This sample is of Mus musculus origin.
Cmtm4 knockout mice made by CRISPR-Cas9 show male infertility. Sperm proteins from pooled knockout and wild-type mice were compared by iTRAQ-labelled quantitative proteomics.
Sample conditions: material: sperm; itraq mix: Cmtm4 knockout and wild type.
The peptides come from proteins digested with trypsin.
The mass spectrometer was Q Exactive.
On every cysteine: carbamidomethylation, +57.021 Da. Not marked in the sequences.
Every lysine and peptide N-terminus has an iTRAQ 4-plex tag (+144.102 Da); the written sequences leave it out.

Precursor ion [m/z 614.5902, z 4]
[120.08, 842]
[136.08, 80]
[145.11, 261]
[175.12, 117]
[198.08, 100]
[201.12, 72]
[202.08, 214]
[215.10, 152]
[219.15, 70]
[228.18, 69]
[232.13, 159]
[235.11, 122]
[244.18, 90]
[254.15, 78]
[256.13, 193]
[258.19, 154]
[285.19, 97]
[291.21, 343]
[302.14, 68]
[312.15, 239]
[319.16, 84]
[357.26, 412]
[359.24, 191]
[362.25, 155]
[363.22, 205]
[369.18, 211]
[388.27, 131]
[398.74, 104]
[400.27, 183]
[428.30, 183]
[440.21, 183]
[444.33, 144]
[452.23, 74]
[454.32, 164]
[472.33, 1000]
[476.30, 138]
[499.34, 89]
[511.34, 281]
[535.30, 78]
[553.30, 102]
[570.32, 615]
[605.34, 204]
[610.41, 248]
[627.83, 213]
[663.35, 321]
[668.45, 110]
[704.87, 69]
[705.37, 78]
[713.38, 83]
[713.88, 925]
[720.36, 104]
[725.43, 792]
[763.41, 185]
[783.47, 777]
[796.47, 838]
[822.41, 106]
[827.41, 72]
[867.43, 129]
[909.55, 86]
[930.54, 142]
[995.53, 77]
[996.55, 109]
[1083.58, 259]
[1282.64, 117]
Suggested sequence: ITLPVDFVTADKFDENAK, 99%
Mods: only the fixed ones | Molecular formula: C104[13C]9H179N24[15N]3O33 | Error: -2.2 ppm | Share of listed intensity explained: 55% | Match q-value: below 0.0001 | Measured neutral mass: 2454.332 Da | Order taken from the database: P4-V5
What each peak is:
[120.08, 842] "F immonium"
[136.08, 80] "unassigned"
[145.11, 261] "whole tag"
[175.12, 117] "unassigned"
[198.08, 100] "unassigned"
[201.12, 72] "VT internal"
[202.08, 214] "unassigned"
[215.10, 152] "VD internal"
[219.15, 70] "unassigned"
[228.18, 69] "unassigned"
[232.13, 159] "unassigned"
[235.11, 122] "unassigned"
[244.18, 90] "unassigned"
[254.15, 78] "unassigned"
[256.13, 193] "unassigned"
[258.19, 154] "b1"
[285.19, 97] "unassigned"
[291.21, 343] "y1"
[302.14, 68] "unassigned"
[312.15, 239] "PVD internal"
[319.16, 84] "unassigned"
[357.26, 412] "unassigned"
[359.24, 191] "b2"
[362.25, 155] "y2"
[363.22, 205] "unassigned"
[369.18, 211] "unassigned"
[388.27, 131] "unassigned"
[398.74, 104] "unassigned"
[400.27, 183] "unassigned"
[428.30, 183] "unassigned"
[440.21, 183] "unassigned"
[444.33, 144] "a3"
[452.23, 74] "unassigned"
[454.32, 164] "b3-H2O"
[472.33, 1000] "b3"
[476.30, 138] "y3"
[499.34, 89] "unassigned"
[511.34, 281] "unassigned"
[535.30, 78] "DKF internal"
[553.30, 102] "unassigned"
[570.32, 615] "y7++"
[605.34, 204] "y4"
[610.41, 248] "unassigned"
[627.83, 213] "y8++"
[663.35, 321] "y9++"
[668.45, 110] "b5"
[704.87, 69] "y10-H2O++"
[705.37, 78] "y10-NH3++"
[713.38, 83] "unassigned"
[713.88, 925] "y10++"
[720.36, 104] "y5"
[725.43, 792] "unassigned"
[763.41, 185] "y11++"
[783.47, 777] "b6"
[796.47, 838] "unassigned"
[822.41, 106] "unassigned"
[827.41, 72] "unassigned"
[867.43, 129] "y6"
[909.55, 86] "unassigned"
[930.54, 142] "b7"
[995.53, 77] "unassigned"
[996.55, 109] "unassigned"
[1083.58, 259] "unassigned"
[1282.64, 117] "unassigned"